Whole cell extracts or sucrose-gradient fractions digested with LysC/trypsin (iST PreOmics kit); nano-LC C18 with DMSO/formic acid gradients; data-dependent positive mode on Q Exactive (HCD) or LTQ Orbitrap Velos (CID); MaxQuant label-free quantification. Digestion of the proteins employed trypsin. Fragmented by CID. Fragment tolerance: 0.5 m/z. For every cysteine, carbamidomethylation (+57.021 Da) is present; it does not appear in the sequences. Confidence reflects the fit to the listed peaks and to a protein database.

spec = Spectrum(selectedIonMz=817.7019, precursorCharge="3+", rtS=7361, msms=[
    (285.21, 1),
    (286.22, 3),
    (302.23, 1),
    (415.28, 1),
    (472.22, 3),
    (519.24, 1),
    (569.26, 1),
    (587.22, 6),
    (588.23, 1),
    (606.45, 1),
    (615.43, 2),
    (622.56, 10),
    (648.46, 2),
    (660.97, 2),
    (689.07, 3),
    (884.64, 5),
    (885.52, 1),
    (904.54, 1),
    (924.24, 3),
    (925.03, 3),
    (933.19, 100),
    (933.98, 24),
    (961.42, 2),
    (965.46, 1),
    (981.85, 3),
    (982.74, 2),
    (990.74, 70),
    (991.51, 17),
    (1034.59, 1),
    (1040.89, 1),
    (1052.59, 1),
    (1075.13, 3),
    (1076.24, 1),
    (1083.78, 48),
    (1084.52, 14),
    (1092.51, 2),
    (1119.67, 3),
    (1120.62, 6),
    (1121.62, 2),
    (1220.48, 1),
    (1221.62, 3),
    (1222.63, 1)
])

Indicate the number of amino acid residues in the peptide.
It has 21 residues.

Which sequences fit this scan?
DGLWDPYNNFHMGNAAEICVK
Estimated confidence: 99%

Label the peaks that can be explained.
1092.51 y10, 689.07 y12²⁺, 884.64 y15²⁺, 933.19 y16²⁺, 622.56 y16³⁺, 990.74 y17²⁺, 1083.78 y18²⁺, 286.22 b3, 472.22 b4, 587.22 b5, 588.23 b5 13C

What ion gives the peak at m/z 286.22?
The signal at m/z 286.22 corresponds to b3, namely the first 3 residues (DGL), charge 1+.

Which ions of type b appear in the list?
b3, b4 and b5.

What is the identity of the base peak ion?
That's y16²⁺ at m/z 933.19, in other words the last 16 residues (PYNNFHMGNAAEICVK), charge 2+.